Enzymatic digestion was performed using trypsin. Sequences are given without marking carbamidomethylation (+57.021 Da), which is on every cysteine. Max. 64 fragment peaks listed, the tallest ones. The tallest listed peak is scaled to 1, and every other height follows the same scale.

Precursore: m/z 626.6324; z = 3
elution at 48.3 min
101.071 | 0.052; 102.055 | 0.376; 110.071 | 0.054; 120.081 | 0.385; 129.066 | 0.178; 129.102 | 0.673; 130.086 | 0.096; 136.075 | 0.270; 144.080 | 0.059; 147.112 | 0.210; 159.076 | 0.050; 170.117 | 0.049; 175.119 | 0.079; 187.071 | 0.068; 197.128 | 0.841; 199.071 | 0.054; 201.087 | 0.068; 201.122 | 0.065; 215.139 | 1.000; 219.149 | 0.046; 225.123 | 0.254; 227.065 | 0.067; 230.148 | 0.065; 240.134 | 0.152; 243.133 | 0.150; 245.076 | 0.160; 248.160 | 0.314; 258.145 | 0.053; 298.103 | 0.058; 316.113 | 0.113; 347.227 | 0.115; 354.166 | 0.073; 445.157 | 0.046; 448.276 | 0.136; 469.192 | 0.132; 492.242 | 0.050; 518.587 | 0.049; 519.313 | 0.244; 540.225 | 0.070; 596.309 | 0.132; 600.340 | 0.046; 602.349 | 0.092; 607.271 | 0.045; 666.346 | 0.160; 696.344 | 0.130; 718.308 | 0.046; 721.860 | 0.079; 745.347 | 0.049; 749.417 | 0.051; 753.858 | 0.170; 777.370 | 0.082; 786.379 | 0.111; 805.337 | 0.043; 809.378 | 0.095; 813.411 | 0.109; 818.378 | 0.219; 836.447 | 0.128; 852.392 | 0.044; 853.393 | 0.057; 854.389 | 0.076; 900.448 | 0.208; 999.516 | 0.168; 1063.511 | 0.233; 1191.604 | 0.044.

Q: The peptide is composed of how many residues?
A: 16 residues long.

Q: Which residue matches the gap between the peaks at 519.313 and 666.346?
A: The gap amounts to 147.033; the matching residue is methionine (M) with oxidation at residue mass 147.035.

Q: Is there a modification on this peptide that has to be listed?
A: Yes. Modification list: oxidation on M11.

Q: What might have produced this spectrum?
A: EIEDAEKYSFM(ox)ATVTK
Assignment confidence: secure
Not ruled out: none

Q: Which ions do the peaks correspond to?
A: 102.06 = a1, 120.08 = imm. F, 129.10 = y1-H2O, 130.09 = y1-NH3, 136.08 = imm. Y, 147.11 = y1, 159.08 = DA-CO internal, 187.07 = DA internal, 201.09 = AE internal, 201.12 = TV internal, 215.14 = a2, 225.12 = b2-H2O, 227.07 = ED-H2O internal, 230.15 = y2-H2O, 240.13 = EK-H2O internal, 243.13 = b2, 245.08 = ED internal, 248.16 = y2, 258.15 = EK internal, 298.10 = EDA-H2O internal, 316.11 = EDA internal, 347.23 = y3, 354.17 = b3-H2O, 445.16 = EDAE internal, 448.28 = y4, 469.19 = b4-H2O, 492.24 = AEKY internal, 519.31 = y5, 540.23 = b5-H2O, 596.31 = y10(2+), 602.35 = y6-CH4SO, 666.35 = y6, 696.34 = y12(2+), 721.86 = y13-CH4SO(2+), 745.35 = y13-NH3(2+), 749.42 = y7-CH4SO, 753.86 = y13(2+), 786.38 = y14-CH4SO(2+), 809.38 = y14-H2O(2+), 813.41 = y7, 818.38 = y14(2+), 836.45 = y8-CH4SO, 900.45 = y8, 999.52 = y9-CH4SO, 1063.51 = y9, 1191.60 = y10